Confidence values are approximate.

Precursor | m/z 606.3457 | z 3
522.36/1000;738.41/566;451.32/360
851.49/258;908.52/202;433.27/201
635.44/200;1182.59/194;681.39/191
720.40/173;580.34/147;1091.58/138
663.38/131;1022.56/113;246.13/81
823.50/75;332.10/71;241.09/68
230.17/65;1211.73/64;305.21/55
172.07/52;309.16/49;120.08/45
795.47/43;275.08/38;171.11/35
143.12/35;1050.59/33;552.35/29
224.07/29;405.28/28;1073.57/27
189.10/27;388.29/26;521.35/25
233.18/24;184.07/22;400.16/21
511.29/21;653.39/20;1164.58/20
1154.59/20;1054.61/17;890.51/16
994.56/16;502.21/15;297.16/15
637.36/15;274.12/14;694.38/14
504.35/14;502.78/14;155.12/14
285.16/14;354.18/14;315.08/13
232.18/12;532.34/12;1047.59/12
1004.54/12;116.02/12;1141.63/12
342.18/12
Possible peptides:
* [TMTpro]-QFTGLGNC[Carbamidomethyl]IAK[TMTpro] (prob. 99%)
Modified residues: a TMTpro tag on the N-terminus, carbamidomethylation on C8 and a TMTpro tag on K11 | Formula: C68[13C]14H135N17[15N]4O22S | Precursor error: -0.5 ppm | Protein match: ADP/ATP translocase (SLC25A4, A0A9F2KVX0) | Measured neutral mass: 1816.015 Da | Stretches of unproven order: none
Marked peaks: imm(F) 120.08, int GL-28 143.12, int GL 171.11, int GN 172.07, int C[Carbamidomethyl]I-28 246.13, int C[Carbamidomethyl]I 274.12, int NC[Carbamidomethyl] 275.08, int LGN 285.16, intact tag 305.21, int GNC[Carbamidomethyl] 332.10, int GLGN 342.18, a1 405.28, b1 433.27, y1 451.32, y2-18 504.35, y2 522.36, a2 552.35, b2 580.34, y3 635.44, a3 653.39, b3-18 663.38, b3 681.39, b4-18 720.40, b4 738.41, y4 795.47, a5 823.50, b5 851.49, b6-18 890.51, b6 908.52, a7 994.56, b7 1022.56, a8 1154.59, b8-18 1164.58, b8 1182.59

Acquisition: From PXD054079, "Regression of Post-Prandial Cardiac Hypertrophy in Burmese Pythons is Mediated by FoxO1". Taxonomy: Python bivittatus. Conditions of this sample: material: heart ventricle tissue; mixed: pooled feeding timepoints (TMT multiplex). The enzyme used for digestion was trypsin. Instrument for these spectra: Q Exactive HF-X. The peak lists were processed by MaxQuant, which moves fragments of known charge to their 1+ m/z.